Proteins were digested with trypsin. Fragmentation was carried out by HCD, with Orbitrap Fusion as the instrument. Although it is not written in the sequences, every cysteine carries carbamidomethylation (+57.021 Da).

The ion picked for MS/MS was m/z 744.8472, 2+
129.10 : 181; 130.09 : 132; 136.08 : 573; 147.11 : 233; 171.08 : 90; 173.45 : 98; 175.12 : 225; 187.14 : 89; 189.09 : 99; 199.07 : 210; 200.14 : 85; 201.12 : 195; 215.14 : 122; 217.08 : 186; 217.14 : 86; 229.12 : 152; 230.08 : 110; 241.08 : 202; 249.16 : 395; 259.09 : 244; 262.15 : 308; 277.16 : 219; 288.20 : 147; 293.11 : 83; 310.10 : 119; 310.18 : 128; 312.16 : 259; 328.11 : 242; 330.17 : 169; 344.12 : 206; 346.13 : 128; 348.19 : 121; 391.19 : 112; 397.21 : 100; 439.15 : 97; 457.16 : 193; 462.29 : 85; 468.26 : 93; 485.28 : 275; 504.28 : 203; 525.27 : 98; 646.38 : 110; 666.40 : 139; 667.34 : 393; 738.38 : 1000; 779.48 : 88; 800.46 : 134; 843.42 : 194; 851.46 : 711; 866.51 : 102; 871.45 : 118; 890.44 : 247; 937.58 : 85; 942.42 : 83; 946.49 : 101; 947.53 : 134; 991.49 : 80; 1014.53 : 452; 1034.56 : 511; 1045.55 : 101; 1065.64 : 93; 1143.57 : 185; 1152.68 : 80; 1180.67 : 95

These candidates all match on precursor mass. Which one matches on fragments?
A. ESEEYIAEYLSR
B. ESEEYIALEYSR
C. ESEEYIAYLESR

Candidate C: ESEEYIAYLESR. A count of matched b and y ions gives 9 for A, 9 for B and 11 for C.

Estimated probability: 99%
Identified fragments: 136.08 (imm(Y)), 175.12 (y1), 189.09 (a2), 199.07 (b2-H2O), 217.08 (b2), 241.08 (int(EE-H2O)), 249.16 (int(YI-CO)), 259.09 (int(EE)), 262.15 (y2), 277.16 (int(YI)), 293.11 (int(EY)), 312.16 (int(LES-H2O)), 328.11 (b3-H2O), 330.17 (int(LES)), 346.13 (b3), 348.19 (int(YIA)), 391.19 (y3), 457.16 (b4-H2O), 504.28 (y4), 667.34 (y5), 738.38 (y6), 851.46 (y7), 1014.53 (y8), 1143.57 (y9)